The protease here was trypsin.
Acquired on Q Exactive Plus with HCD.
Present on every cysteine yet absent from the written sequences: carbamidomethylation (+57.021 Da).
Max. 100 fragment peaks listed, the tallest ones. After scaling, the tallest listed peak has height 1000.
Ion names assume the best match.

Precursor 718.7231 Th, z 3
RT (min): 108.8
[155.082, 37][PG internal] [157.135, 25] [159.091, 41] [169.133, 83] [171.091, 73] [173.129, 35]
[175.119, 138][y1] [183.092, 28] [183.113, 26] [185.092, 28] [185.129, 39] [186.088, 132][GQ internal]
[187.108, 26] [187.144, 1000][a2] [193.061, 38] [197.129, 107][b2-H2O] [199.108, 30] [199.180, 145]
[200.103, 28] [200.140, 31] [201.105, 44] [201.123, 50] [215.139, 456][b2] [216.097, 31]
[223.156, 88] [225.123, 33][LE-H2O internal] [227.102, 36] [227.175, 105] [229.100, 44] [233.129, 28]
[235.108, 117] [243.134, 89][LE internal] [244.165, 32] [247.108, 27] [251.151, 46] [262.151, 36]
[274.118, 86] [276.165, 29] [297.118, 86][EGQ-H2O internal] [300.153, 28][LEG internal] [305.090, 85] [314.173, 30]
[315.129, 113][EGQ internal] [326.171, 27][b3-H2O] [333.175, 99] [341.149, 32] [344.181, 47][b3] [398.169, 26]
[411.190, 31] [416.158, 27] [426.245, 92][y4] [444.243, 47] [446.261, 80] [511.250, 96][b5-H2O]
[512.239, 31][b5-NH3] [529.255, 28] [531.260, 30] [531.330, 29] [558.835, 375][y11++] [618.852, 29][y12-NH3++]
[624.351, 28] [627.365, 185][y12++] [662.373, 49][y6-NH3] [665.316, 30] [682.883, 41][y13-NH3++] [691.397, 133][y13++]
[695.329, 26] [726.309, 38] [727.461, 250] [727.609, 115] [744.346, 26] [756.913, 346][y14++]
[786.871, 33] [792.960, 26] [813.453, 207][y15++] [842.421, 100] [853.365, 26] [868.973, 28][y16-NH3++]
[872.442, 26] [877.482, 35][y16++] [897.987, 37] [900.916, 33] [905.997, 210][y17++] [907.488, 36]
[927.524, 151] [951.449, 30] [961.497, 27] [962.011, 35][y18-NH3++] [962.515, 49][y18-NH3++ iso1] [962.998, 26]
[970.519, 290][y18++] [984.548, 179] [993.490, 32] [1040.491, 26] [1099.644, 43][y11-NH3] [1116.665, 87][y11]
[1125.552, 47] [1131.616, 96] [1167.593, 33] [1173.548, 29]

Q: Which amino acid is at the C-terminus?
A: The residue is arginine (R).

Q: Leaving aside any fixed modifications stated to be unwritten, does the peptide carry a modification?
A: Modifications to report: none.

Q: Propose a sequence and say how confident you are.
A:
1. TLEGQLMQHPGLGIPRPGPR 99%

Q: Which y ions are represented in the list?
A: y1, y4, y11, y12, y13, y14, y15, y16, y17 and y18.